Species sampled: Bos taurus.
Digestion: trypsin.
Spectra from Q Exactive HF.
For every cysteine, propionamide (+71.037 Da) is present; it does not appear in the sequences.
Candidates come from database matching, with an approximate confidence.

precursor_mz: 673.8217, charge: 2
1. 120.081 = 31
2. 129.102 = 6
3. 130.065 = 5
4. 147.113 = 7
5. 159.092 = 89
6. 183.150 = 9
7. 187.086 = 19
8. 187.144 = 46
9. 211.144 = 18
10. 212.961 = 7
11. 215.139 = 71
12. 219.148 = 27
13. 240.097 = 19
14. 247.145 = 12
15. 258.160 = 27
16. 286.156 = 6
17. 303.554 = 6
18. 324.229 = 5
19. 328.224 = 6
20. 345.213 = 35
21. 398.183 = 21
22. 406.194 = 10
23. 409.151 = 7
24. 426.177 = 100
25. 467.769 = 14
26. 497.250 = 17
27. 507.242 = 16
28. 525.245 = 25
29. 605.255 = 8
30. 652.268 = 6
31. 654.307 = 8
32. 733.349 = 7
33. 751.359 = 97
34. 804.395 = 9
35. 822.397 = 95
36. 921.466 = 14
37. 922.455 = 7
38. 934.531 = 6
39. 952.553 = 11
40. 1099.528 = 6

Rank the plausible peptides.
[Gln->pyro-Glu]-QQWVAPFTSGDK
ID confidence: almost certain

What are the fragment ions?
147.113 (y1), 406.194 (y4), 507.242 (y5), 654.307 (y6), 751.359 (y7), 822.397 (y8), 921.466 (y9), 240.097 (b2), 426.177 (b3), 525.245 (b4), 129.102 (y1-H2O), 733.349 (y7-H2O), 804.395 (y8-H2O), 409.151 (b3-NH3), 398.183 (a3), 497.250 (a4), 258.160 (int(WV-CO)), 286.156 (int(WV)), 605.255 (int(PFTSGD)), 120.081 (F immonium), 159.092 (W immonium)

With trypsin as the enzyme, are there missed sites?
No.

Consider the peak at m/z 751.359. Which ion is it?
m/z 751.359 represents y7, namely the last 7 residues (PFTSGDK), charge 1+.